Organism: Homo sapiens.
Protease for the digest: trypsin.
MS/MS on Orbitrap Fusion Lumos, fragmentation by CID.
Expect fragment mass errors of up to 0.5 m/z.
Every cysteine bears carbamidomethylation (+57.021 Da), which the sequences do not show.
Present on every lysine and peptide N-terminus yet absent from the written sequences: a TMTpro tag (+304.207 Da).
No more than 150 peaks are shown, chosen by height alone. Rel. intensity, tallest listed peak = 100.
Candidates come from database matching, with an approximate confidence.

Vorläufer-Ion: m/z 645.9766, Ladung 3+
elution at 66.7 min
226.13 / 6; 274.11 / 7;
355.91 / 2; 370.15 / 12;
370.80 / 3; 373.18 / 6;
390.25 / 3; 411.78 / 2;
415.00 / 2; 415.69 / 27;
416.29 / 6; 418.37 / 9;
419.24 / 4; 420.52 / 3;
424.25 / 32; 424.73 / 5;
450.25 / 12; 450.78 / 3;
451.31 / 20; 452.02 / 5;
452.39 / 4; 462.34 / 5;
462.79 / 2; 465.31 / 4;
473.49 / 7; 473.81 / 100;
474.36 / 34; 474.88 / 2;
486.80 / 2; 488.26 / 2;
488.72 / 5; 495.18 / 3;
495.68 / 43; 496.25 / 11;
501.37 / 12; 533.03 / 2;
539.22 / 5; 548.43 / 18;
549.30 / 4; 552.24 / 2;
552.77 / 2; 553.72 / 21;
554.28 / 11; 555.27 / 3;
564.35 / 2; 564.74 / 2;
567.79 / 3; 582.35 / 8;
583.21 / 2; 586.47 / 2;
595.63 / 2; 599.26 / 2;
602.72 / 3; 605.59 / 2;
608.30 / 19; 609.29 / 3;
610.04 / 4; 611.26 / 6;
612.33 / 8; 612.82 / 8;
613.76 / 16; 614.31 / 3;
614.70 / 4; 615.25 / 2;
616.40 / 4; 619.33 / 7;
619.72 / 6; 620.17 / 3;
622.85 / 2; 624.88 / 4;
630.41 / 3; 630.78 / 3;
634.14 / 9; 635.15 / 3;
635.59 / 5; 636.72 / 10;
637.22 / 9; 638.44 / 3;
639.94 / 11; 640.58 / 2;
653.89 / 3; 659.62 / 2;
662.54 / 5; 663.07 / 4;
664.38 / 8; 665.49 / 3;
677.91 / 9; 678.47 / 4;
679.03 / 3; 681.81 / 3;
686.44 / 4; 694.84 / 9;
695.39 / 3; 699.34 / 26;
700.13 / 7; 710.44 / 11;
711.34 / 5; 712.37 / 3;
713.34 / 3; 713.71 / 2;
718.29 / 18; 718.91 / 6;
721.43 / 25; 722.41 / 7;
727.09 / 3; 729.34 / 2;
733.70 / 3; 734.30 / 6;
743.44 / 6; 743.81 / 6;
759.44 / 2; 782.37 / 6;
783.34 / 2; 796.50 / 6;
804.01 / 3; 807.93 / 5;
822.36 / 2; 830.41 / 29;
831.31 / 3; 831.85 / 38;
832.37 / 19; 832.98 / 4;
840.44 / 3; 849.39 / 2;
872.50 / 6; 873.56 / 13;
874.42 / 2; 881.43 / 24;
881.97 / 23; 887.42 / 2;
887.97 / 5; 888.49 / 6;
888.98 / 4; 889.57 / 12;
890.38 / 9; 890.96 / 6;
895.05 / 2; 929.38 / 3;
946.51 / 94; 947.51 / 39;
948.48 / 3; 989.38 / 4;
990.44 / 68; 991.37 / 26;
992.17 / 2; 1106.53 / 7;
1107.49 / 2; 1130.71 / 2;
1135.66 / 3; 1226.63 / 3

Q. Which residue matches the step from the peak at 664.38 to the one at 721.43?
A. The spacing of 57.05 matches glycine (G), whose residue mass is 57.02.

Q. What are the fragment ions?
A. {"274.11": "y(2)", "373.18": "y(3)", "501.37": "y(4)", "664.38": "y(5)", "721.43": "y(6)", "849.39": "y(7)", "946.51": "y(8)", "473.81": "y(8)^2", "1106.53": "y(9)", "553.72": "y(9)^2", "830.41": "b(4)", "415.69": "b(4)^2", "990.44": "b(5)", "495.68": "b(5)^2", "608.30": "b(7)^2", "636.72": "b(8)^2", "718.29": "b(9)^2", "831.85": "b(11)^2", "881.43": "b(12)^2", "424.25": "a(1)", "699.34": "b(3) or y(11)^2", "665.49": "y(5) 13C", "722.41": "y(6) 13C", "831.31": "b(4) 13C", "947.51": "y(8) 13C", "991.37": "b(5) 13C", "1107.49": "y(9) 13C"}

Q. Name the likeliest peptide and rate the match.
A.
1. FSCMCPQGYQVVR (99%)